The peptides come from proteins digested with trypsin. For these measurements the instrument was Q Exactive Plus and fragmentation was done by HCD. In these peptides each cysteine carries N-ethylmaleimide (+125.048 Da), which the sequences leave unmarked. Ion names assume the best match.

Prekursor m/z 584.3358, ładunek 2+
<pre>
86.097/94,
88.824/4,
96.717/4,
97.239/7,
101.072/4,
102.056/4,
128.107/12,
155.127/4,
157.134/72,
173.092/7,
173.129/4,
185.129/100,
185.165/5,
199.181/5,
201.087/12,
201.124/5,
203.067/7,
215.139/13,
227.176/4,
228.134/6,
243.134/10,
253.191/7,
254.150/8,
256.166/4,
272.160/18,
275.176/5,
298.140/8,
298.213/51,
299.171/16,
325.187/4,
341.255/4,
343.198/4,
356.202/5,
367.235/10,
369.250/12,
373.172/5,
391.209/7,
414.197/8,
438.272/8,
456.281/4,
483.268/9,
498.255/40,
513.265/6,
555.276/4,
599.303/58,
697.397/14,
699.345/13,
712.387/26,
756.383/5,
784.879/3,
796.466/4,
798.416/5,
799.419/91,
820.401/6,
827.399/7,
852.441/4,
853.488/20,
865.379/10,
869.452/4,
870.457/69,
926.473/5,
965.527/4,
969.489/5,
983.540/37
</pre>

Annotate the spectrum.
imm. L/I	86.10
imm. E	102.06
a2	157.13
int. SI-28	173.13
b2	185.13
int. IL-28	199.18
int. SI	201.12
int. IT	215.14
int. IL	227.18
y2-18	254.15
y2	272.16
b3	298.21
a4	341.26
b4	369.25
y7-18^2	391.21
b5-18	438.27
b5	456.28
y9-18^2	483.27
y4	498.26
y5	599.30
y6	712.39
y7	799.42
y8-18	852.44
y8	870.46
b10-18	965.53
b10	983.54

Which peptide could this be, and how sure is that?
AILASITPESR[Label:13C(6)15N(4)]
Confidence: confident, 99%

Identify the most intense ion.
The identity of the m/z 185.129 peak is b2: the first 2 residues (AI), charge 1+.

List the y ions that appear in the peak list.
y2, y4, y5, y6, y7 and y8.